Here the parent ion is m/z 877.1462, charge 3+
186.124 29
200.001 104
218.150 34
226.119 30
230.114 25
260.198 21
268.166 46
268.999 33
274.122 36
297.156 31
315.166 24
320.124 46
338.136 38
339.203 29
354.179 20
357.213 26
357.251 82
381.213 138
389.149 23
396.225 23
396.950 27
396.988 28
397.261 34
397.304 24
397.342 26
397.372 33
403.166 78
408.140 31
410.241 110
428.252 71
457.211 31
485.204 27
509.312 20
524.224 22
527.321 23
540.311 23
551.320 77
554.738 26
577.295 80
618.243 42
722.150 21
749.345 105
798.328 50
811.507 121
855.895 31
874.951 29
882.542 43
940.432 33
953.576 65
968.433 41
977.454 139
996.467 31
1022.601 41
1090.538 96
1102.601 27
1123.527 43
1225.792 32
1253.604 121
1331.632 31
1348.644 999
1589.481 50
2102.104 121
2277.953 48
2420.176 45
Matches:
#1 AALTAVK(cam)VAASLKPQQEEADGIYAK: 40%
#2 something else: 60%
Fragment matches: {"218.150": "y2", "226.119": "internal PQ", "230.114": "internal AAS", "339.203": "b4-H2O", "354.179": "internal PQQ", "357.213": "b4", "381.213": "y3", "410.241": "b5-H2O", "428.252": "b5", "509.312": "b6-H2O", "527.321": "b6", "551.320": "y5", "811.507": "b8", "882.542": "b9", "953.576": "b10", "977.454": "y9-H2O", "1022.601": "b11-H2O", "1123.527": "y10", "1348.644": "y12"}

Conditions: Conditions of this sample: organism: Treponema phagedenis; material: cell pellet. Protease: trypsin. The instrument was Q Exactive.